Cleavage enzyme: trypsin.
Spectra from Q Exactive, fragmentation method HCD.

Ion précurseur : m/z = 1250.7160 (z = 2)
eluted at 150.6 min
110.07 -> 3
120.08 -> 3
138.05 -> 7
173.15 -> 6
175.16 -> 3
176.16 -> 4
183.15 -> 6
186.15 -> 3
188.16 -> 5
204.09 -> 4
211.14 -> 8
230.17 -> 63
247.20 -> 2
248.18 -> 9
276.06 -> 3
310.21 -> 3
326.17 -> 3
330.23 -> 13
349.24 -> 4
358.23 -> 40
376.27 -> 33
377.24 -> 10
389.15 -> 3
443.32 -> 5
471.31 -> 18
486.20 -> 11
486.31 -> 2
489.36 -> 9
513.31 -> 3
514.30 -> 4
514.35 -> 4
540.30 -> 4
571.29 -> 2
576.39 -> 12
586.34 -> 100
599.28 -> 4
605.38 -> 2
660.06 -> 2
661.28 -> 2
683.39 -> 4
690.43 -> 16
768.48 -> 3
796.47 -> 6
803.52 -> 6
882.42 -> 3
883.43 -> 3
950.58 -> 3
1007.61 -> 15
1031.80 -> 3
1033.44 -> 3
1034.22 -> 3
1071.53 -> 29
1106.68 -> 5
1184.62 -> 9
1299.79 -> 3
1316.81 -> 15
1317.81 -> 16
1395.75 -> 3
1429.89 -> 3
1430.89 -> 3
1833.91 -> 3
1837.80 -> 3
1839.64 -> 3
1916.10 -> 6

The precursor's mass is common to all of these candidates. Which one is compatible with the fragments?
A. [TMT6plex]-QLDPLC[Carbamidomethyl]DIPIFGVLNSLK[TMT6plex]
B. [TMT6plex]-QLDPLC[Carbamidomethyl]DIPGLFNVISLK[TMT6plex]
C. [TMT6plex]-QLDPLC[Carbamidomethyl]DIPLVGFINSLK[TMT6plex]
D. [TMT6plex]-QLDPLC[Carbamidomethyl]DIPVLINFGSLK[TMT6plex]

C, peptide [TMT6plex]-QLDPLC[Carbamidomethyl]DIPLVGFINSLK[TMT6plex].

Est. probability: 99%
Fragment annotation: [(586.34, "b3"), (230.17, "whole tag"), (358.23, "b1"), (376.27, "y1"), (1071.53, "b7"), (471.31, "b2"), (1317.81, "y10 M+1"), (690.43, "y4"), (1007.61, "y7"), (1316.81, "y10"), (330.23, "a1"), (576.39, "y3"), (486.20, "int(DPLC[Carbamidomethyl])"), (1184.62, "b8"), (489.36, "y2"), (211.14, "int(PL)"), (183.15, "int(PL-CO)"), (796.47, "b5"), (803.52, "y5"), (1106.68, "y8"), (443.32, "a2"), (514.30, "int(PLVGF)"), (599.28, "int(PLC[Carbamidomethyl]DI)"), (683.39, "b4"), (310.21, "int(PLV)"), (768.48, "a5"), (1430.89, "y11 M+1"), (1429.89, "y11"), (276.06, "int(C[Carbamidomethyl]D)"), (120.08, "immonium F"), (389.15, "int(LC[Carbamidomethyl]D)"), (950.58, "y6"), (326.17, "int(LDP)"), (1299.79, "y10-NH3")]